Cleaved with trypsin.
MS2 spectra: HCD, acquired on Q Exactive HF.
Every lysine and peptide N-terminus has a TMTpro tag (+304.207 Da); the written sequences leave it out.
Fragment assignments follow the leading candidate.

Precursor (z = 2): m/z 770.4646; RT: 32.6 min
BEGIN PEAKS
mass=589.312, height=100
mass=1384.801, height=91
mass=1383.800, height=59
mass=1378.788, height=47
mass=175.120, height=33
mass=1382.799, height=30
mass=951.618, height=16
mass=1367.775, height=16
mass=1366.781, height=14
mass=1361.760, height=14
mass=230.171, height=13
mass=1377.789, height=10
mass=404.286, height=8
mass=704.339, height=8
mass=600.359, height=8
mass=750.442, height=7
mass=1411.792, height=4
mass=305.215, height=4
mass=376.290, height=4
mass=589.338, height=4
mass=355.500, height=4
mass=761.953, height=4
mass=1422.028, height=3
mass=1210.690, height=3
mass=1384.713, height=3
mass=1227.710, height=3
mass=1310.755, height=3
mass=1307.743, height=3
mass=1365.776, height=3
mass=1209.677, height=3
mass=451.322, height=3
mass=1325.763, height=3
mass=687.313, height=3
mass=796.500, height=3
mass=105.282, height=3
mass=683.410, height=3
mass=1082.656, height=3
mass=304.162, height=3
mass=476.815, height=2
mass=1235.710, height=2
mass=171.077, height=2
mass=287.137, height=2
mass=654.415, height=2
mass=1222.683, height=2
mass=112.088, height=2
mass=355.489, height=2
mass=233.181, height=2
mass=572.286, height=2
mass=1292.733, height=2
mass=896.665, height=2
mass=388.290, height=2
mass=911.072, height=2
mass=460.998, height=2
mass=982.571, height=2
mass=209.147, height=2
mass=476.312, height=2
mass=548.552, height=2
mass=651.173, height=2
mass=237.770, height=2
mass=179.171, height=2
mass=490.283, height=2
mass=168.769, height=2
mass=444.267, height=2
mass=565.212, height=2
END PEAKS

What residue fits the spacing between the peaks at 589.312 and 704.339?
Peak-to-peak difference 115.027; matches aspartate (D), residue mass 115.027.

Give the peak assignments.
112.09 R-17 immonium, 175.12 y(1), 287.14 y(2)-17, 304.16 y(2), 305.22 intact tag, 376.29 a(1), 404.29 b(1), 572.29 y(4)-17, 589.31 y(4), 683.41 b(6)^2+, 687.31 y(5)-17, 704.34 y(5), 761.95 p-17^2+, 951.62 b(3)

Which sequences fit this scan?
VKDWVER
Posterior probability: 0.90
Competing matches: nothing close

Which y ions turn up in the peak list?
y1, y2, y4 and y5.

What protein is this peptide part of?
Acetyl-CoA carboxylase 1 (Acaca, Q5SWU9), residues 877 to 883.

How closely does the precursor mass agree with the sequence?
Computed m/z 770.4606, giving +5.2 ppm error.

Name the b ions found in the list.
b1, b3 and b6.